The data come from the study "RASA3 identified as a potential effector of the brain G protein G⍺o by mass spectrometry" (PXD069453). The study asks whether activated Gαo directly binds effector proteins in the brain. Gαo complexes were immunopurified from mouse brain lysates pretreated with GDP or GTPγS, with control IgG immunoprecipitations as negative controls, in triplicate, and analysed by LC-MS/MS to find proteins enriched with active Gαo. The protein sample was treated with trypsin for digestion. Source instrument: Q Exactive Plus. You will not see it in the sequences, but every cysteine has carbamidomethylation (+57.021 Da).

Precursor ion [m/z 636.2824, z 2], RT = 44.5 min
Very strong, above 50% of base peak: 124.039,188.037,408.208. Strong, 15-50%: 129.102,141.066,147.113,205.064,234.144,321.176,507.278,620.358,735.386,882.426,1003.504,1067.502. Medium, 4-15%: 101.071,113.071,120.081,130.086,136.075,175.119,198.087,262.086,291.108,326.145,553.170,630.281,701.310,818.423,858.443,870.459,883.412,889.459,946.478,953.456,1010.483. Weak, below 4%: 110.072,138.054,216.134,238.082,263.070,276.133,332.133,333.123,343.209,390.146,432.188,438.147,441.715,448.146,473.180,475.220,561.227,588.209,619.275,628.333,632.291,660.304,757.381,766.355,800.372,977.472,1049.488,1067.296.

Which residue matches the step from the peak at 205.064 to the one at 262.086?
The residue mass of glycine (G) is 57.021, which matches the gap of 57.022.

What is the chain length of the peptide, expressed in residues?
Its length is 13 residues.

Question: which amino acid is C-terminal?
K, that is, lysine.

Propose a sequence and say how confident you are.
GM[Oxidation]GGAM[Oxidation]DLVSSSK
Reliability: 0.99

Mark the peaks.
y4 (408.208), y11 (1067.502), y11-CH4SO (1003.504), b2 (205.064), y7 (735.386), b2-CH4SO (141.066), y5 (507.278), y8 (882.426), y6 (620.358), y1-H2O (129.102), y1 (147.113), y2 (234.144), y3 (321.176), y1-NH3 (130.086), y8-CH4SO (818.423), b3 (262.086), y10 (1010.483), y9 (953.456), y9-CH4SO (889.459), b5-CH4SO (326.145), b3-CH4SO (198.087), y10-CH4SO (946.478), y2-H2O (216.134), b7-CH4SO (588.209), y11-H2O (1049.488), internal M[Oxidation]D (263.070), b6-CH4SO (473.180), internal M[Oxidation]GGA (333.123), b5 (390.146), y8(2+) (441.715), internal M[Oxidation]DLV (475.220)

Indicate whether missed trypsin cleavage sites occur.
None present.

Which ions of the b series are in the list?
b2, b3 and b5.